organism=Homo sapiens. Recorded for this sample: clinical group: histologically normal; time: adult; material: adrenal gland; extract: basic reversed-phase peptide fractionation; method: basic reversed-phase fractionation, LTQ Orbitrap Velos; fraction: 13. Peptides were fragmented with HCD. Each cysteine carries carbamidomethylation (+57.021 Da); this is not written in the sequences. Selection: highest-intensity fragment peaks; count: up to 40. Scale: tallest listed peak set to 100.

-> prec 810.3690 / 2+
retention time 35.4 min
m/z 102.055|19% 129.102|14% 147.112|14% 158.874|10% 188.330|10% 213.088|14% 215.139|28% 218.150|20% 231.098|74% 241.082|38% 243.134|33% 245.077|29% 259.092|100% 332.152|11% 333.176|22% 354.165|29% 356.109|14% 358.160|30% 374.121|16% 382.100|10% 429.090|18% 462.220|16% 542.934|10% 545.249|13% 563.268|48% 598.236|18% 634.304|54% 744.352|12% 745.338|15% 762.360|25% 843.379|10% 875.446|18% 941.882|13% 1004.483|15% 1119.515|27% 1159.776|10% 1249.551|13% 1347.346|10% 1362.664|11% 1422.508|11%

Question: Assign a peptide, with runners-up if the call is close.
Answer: EELEDELQATEDAK (confidence 99%)

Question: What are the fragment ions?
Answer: a1 (102.055), y1-H2O (129.102), y1 (147.112), internal EL-CO (215.139), y2 (218.150), a2 (231.098), b2-H2O (241.082), internal EL (243.134), internal ED (245.077), b2 (259.092), y3 (333.176), b3-H2O (354.165), internal EDE-H2O (356.109), internal LED (358.160), internal EDE (374.121), y4 (462.220), y5 (563.268), b5-H2O (598.236), y6 (634.304), y7-H2O (744.352), y7-NH3 (745.338), y7 (762.360), y8 (875.446), y9 (1004.483), y10 (1119.515)

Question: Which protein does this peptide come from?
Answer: Myosin-10 (MYH10, P35580), residues 1549 to 1562 (not unique: other genes encoding it, 2).

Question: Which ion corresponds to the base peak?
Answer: That's b2 at m/z 259.092, in other words the first 2 residues (EE), charge 1+.

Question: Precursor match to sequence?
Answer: From the calculated m/z, 810.3678, an error of +1.5 ppm follows.

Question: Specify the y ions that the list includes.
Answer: y1, y2, y3, y4, y5, y6, y7, y8, y9 and y10.